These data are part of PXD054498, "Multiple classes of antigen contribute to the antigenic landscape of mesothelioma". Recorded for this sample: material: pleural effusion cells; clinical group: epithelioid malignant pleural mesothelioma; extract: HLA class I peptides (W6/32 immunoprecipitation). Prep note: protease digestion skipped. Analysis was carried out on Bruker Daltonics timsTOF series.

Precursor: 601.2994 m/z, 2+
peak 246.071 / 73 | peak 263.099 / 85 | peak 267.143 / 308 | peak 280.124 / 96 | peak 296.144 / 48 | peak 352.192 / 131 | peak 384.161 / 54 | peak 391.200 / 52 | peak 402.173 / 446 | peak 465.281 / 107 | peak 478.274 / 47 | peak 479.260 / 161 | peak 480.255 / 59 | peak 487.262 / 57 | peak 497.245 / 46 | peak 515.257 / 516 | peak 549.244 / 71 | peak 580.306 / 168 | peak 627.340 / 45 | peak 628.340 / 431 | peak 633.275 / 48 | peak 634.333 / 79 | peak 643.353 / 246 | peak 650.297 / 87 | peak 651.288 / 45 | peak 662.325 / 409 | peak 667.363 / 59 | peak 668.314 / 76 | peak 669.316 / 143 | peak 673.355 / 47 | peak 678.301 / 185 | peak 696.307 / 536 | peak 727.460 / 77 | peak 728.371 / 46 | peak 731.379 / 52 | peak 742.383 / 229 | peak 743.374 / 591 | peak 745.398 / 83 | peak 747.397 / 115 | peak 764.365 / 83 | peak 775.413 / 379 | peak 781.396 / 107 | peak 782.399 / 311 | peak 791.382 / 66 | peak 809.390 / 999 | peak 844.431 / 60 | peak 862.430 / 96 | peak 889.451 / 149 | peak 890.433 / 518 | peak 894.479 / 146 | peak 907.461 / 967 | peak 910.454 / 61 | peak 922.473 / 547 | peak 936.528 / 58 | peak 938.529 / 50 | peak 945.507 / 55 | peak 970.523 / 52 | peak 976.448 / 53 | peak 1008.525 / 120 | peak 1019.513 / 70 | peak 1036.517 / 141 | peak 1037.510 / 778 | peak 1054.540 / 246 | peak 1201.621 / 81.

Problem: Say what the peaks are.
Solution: 263.10 y2-NH3, 267.14 a2, 280.12 y2, 352.19 int(THL), 384.16 int(YTH-H2O), 402.17 int(YTH), 465.28 int(THLI), 478.27 int(HLIN), 515.26 int(YTHL), 549.24 int(FYTH), 643.35 y5, 668.31 a5, 678.30 b5-H2O, 696.31 b5, 781.40 a6, 791.38 b6-H2O, 809.39 b6, 889.45 y7-H2O, 890.43 y7-NH3, 894.48 a7, 907.46 y7, 922.47 b7, 1008.53 a8, 1036.52 b8, 1037.51 y8-NH3

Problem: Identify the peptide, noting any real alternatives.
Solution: FFYTHLINF
Probability: 99%

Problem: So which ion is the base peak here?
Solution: m/z 809.390 is due to b6, that is, the first 6 residues (FFYTHL), charge 1+.

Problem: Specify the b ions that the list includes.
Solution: b5, b6, b7 and b8.

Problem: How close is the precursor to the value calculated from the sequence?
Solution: -10.4 ppm, based on a calculated m/z of 601.3057.

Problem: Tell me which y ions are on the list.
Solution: y2, y5 and y7.